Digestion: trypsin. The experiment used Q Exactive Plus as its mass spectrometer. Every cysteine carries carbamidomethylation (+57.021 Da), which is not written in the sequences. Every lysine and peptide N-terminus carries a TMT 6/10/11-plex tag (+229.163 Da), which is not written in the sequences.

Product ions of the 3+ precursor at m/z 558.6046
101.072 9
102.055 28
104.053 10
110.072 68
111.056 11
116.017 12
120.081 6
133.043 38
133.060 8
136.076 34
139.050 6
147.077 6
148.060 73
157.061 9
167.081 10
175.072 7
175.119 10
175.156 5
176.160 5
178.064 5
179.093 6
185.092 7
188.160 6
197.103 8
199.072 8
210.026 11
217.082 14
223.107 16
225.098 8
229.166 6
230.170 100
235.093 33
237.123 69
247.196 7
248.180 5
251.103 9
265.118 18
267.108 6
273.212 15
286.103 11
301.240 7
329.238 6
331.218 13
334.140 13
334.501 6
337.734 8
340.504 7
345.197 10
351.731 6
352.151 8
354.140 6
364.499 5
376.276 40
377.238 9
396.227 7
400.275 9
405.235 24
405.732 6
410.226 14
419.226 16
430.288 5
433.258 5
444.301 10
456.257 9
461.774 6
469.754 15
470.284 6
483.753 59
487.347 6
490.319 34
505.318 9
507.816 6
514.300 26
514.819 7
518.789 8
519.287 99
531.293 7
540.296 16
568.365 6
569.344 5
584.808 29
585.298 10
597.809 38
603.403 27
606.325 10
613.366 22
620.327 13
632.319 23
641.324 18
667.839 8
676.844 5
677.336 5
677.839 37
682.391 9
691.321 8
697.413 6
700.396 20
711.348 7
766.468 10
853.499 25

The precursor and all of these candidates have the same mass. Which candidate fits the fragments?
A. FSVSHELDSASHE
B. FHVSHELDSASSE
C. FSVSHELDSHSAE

Choose B, FHVSHELDSASSE.

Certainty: 99%
Marked peaks:
148.060,y(1)
235.093,y(2)
377.238,b(1)
514.300,b(2)
613.366,b(3)
700.396,b(4)
483.753,b(6) 2+
540.296,b(7) 2+
597.809,b(8) 2+
641.324,b(9) 2+
676.844,b(10) 2+
217.082,y(2)-H2O
682.391,b(4)-H2O
410.226,b(5)-H2O 2+
531.293,b(7)-H2O 2+
632.319,b(9)-H2O 2+
667.839,b(10)-H2O 2+
711.348,b(11)-H2O 2+
354.140,int. SHE
102.055,imm E
110.072,imm H
120.081,imm F
230.170,tag ion